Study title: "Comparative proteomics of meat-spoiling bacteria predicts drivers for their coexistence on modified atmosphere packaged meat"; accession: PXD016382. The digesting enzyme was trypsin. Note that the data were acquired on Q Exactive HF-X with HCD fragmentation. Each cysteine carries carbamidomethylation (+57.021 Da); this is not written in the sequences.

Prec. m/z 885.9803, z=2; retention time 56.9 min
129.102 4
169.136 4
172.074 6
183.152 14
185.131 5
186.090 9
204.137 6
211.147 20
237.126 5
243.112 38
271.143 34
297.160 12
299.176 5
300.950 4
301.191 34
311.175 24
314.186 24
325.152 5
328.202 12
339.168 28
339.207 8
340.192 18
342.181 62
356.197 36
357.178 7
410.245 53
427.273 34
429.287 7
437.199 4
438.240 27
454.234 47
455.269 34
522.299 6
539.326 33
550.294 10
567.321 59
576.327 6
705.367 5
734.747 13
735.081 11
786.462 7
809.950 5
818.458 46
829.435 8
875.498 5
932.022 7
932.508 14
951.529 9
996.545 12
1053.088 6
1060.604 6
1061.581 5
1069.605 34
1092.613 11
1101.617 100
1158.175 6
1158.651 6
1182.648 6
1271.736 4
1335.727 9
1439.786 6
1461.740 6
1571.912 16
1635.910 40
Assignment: not identified
Neutral mass: 1769.946 Da